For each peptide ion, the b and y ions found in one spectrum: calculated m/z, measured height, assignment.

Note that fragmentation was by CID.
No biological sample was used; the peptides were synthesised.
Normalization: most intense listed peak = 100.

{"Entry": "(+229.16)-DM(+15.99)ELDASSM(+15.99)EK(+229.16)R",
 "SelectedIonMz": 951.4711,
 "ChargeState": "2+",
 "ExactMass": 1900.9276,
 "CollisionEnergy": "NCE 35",
 "mz_values": [532.377, 779.376, 849.386, 1053.556, 1370.565],
 "intensity_values": [43, 57, 100, 100, 14],
 "assignment": ["y2", "y11^2+", "b5", "y7", "b10"]}

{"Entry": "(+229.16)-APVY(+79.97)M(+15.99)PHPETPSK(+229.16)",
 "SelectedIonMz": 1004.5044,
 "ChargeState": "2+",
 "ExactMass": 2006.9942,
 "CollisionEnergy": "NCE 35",
 "mz_values": [301.207, 376.276, 463.308, 497.328, 512.785, 560.361, 561.311, 634.829, 661.408, 674.304, 724.828, 740.358, 756.344, 773.354, 790.451, 805.878, 816.870, 854.404, 887.504, 984.446, 1024.562, 1121.615, 1218.558, 1268.651, 1347.601, 1448.648, 1511.680, 1610.749, 1632.733, 1707.802],
 "intensity_values": [16, 23, 7, 7, 1, 59, 34, 2, 36, 2, 3, 12, 5, 32, 12, 21, 7, 45, 100, 27, 4, 53, 4, 3, 14, 5, 2, 5, 1, 12],
 "assignment": ["b1", "y1", "y2", "b3", "y7^2+", "y3", "y8^2+", "y9^2+", "y4", "b9^2+", "b10^2+", "b4", "y10^2+", "b11^2+", "y5", "y11^2+", "b12^2+", "y12^2+", "y6", "b6", "y7", "y8", "b8", "y9", "b9", "b10", "y10", "y11", "b12", "y12"]}

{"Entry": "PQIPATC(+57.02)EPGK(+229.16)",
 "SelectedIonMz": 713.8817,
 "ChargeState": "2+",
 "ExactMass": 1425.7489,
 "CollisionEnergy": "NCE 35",
 "mz_values": [226.119, 339.203, 376.276, 433.297, 507.293, 530.350, 544.784, 601.326, 608.340, 659.393, 665.355, 768.371, 819.423, 897.413, 920.471, 991.508, 1088.561, 1201.645],
 "intensity_values": [17, 24, 3, 2, 3, 31, 33, 29, 4, 8, 2, 3, 10, 11, 8, 4, 100, 7],
 "assignment": ["b2", "b3", "y1", "y2", "b5", "y3", "y8^2+", "y9^2+", "b6", "y4", "y10^2+", "b7", "y5", "b8", "y6", "y7", "y8", "y9"]}

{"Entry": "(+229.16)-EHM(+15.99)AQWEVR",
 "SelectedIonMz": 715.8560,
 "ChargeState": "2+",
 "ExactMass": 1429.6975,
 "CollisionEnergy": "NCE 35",
 "mz_values": [274.187, 359.213, 468.224, 579.266, 1072.499, 1157.525],
 "intensity_values": [100, 67, 33, 67, 67, 100],
 "assignment": ["y2", "b1", "y7^2+", "b7^2+", "y8", "b7"]}

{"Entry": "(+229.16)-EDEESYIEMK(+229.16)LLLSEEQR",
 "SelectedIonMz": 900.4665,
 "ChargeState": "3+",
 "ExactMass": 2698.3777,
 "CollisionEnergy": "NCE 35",
 "mz_values": [303.178, 359.213, 432.220, 474.240, 494.277, 561.263, 603.282, 648.295, 672.906, 732.325, 738.426, 761.379, 802.948, 819.357, 856.926, 859.490, 874.463, 913.468, 941.021, 970.010, 982.420, 984.537, 987.547, 1026.552, 1049.059, 1070.068, 1095.504, 1113.580, 1134.590, 1171.093, 1199.111, 1224.547, 1263.140, 1344.805, 1355.587, 1475.845, 1604.888],
 "intensity_values": [22, 8, 16, 43, 2, 8, 16, 25, 10, 24, 55, 27, 18, 29, 100, 18, 47, 51, 10, 98, 27, 31, 27, 78, 18, 12, 20, 69, 39, 27, 100, 24, 31, 6, 8, 2, 4],
 "assignment": ["y2", "b1", "y3", "b2", "y8^2+", "y4", "b3", "y5", "y9^2+", "b4", "y10^2+", "y6", "y11^2+", "b5", "b10^2+", "y12^2+", "y7", "b11^2+", "y13^2+", "b12^2+", "b6", "y14^2+", "y8", "b13^2+", "y15^2+", "b14^2+", "b7", "y16^2+", "b15^2+", "y17^2+", "b16^2+", "b8", "b17^2+", "y9", "b9", "y10", "y11"]}

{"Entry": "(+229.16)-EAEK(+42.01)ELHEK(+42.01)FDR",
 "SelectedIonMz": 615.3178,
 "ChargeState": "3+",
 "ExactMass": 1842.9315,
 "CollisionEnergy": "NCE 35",
 "mz_values": [175.119, 290.146, 359.213, 365.203, 429.724, 430.250, 437.214, 486.266, 493.756, 554.795, 558.278, 559.292, 607.320, 619.317, 643.330, 704.370, 707.852, 729.398, 736.362, 743.370, 777.904, 835.417, 858.441, 873.421, 971.525, 986.505, 1108.584, 1115.548],
 "intensity_values": [5, 3, 5, 3, 3, 6, 19, 3, 18, 18, 6, 16, 21, 4, 8, 20, 1, 7, 36, 8, 9, 100, 28, 14, 18, 3, 2, 1],
 "assignment": ["y1", "y2", "b1", "b4^2+", "b5^2+", "b2", "y3", "b6^2+", "y7^2+", "b7^2+", "y8^2+", "b3", "y4", "b8^2+", "y9^2+", "b9^2+", "y10^2+", "b4", "y5", "y11^2+", "b10^2+", "b11^2+", "b5", "y6", "b6", "y7", "b7", "y8"]}

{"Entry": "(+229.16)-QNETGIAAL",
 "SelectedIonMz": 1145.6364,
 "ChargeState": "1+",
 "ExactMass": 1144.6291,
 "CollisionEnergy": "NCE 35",
 "mz_values": [358.229, 444.282, 472.272, 601.314, 674.372, 702.362, 759.383, 872.468, 943.505, 1014.542],
 "intensity_values": [4, 1, 8, 20, 3, 17, 38, 96, 100, 98],
 "assignment": ["b1", "y5", "b2", "b3", "y7", "b4", "b5", "b6", "b7", "b8"]}

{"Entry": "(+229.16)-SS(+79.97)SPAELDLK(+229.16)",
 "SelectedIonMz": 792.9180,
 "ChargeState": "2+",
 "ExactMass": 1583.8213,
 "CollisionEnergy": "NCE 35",
 "mz_values": [317.202, 376.276, 484.201, 489.360, 571.233, 604.387, 668.285, 717.471, 739.323, 846.513, 868.365, 917.551, 981.449, 1014.603, 1096.476, 1101.635, 1209.560, 1268.634],
 "intensity_values": [8, 17, 10, 100, 7, 13, 6, 24, 4, 7, 13, 10, 13, 65, 53, 69, 7, 2],
 "assignment": ["b1", "y1", "b2", "y2", "b3", "y3", "b4", "y4", "b5", "y5", "b6", "y6", "b7", "y7", "b8", "y8", "b9", "y9"]}

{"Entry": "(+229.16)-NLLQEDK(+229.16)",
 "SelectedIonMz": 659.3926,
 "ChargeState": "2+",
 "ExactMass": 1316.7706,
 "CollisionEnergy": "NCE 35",
 "mz_values": [344.213, 376.276, 457.297, 491.303, 570.381, 620.345, 698.440, 748.404, 827.482, 861.488, 942.509, 974.572],
 "intensity_values": [34, 100, 44, 26, 43, 26, 24, 37, 22, 43, 100, 25],
 "assignment": ["b1", "y1", "b2", "y2", "b3", "y3", "b4", "y4", "b5", "y5", "b6", "y6"]}

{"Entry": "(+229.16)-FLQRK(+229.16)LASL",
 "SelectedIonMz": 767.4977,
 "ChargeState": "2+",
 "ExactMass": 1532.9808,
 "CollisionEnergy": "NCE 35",
 "mz_values": [377.239, 387.745, 458.811, 490.323, 522.840, 566.374, 579.382, 618.381, 622.916, 658.434, 701.950, 760.513, 774.482, 916.614, 1044.673, 1131.740, 1157.757, 1244.824, 1315.861],
 "intensity_values": [19, 1, 1, 13, 8, 32, 11, 15, 61, 90, 100, 20, 7, 11, 14, 2, 19, 2, 2],
 "assignment": ["b1", "b4^2+", "y6^2+", "b2", "y7^2+", "b5^2+", "y8^2+", "b3", "b6^2+", "b7^2+", "b8^2+", "y5", "b4", "y6", "y7", "b5", "y8", "b6", "b7"]}

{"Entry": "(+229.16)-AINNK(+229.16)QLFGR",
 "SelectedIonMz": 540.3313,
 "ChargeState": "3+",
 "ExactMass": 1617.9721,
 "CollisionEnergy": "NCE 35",
 "mz_values": [175.119, 232.140, 301.207, 379.209, 414.291, 489.308, 492.293, 500.321, 528.334, 546.330, 564.351, 603.351, 620.352, 620.893, 642.377, 659.893, 694.427, 722.937, 1091.652],
 "intensity_values": [12, 4, 22, 8, 15, 9, 18, 49, 23, 3, 57, 27, 12, 100, 6, 21, 60, 95, 1],
 "assignment": ["y1", "y2", "b1", "y3", "b2", "y6^2+", "y4", "b5^2+", "b3", "y7^2+", "b6^2+", "y8^2+", "y5", "b7^2+", "b4", "y9^2+", "b8^2+", "b9^2+", "y7"]}

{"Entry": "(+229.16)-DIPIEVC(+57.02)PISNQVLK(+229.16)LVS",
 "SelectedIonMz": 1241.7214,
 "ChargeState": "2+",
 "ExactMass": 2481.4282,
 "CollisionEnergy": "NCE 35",
 "mz_values": [345.197, 458.281, 555.334, 668.418, 675.460, 788.544, 793.961, 797.461, 843.495, 887.613, 896.529, 908.016, 964.558, 1013.084, 1015.671, 1056.560, 1069.626, 1083.124, 1129.714, 1139.666, 1153.612, 1189.200, 1216.746, 1266.697, 1329.830, 1353.729, 1426.883, 1467.771, 1586.914, 1595.830, 1685.982, 1694.898, 1807.983, 1815.025],
 "intensity_values": [2, 19, 1, 4, 4, 7, 2, 22, 2, 7, 16, 2, 5, 7, 7, 18, 6, 29, 8, 63, 11, 100, 19, 5, 4, 3, 30, 6, 20, 3, 12, 5, 2, 7],
 "assignment": ["b1", "b2", "b3", "b4", "y4", "y5", "y12^2+", "b5", "y13^2+", "y6", "b6", "y14^2+", "y15^2+", "y16^2+", "y7", "b7", "y17^2+", "b15^2+", "y8", "b16^2+", "b8", "b17^2+", "y9", "b9", "y10", "b10", "y11", "b11", "y12", "b12", "y13", "b13", "b14", "y14"]}

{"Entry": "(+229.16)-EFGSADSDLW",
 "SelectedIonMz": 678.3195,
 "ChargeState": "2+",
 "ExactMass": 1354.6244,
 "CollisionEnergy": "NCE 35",
 "mz_values": [205.097, 318.181, 359.213, 433.208, 506.281, 520.240, 563.303, 635.267, 650.335, 706.304, 721.372, 793.336, 836.399, 850.358, 923.431, 997.426, 1038.458, 1151.542],
 "intensity_values": [16, 7, 11, 3, 9, 16, 18, 23, 46, 5, 11, 5, 12, 5, 6, 5, 46, 100],
 "assignment": ["y1", "y2", "b1", "y3", "b2", "y4", "b3", "y5", "b4", "y6", "b5", "y7", "b6", "y8", "b7", "y9", "b8", "b9"]}